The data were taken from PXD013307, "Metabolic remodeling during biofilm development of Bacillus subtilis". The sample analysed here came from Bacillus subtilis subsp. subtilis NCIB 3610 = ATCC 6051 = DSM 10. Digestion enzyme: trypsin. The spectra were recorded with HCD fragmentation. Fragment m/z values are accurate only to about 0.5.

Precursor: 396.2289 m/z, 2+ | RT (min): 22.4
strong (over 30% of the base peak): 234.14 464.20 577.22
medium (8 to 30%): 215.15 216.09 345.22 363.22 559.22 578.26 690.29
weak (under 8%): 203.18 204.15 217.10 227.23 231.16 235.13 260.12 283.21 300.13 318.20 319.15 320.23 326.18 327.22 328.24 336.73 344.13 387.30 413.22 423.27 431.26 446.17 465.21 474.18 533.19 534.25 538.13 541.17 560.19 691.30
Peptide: TLLTESK, probability 99%
Formula: C34H62N8O13 | Calculated mass: 790.4436 Da | Precursor mass error: -0.5 ppm | Intensity explained: 80% | Protein match: Phosphoglucomutase (pgcA, P18159) | Order not shown by the fragments: S6-K7
Peaks accounted for: 215.15: b2; 234.14: y2; 328.24: b3; 345.22: y3-H2O; 363.22: y3; 446.17: y4-H2O; 464.20: y4; 465.21: y4 M+1; 559.22: y5-H2O; 577.22: y5; 578.26: y5 M+1; 690.29: y6; 691.30: y6 M+1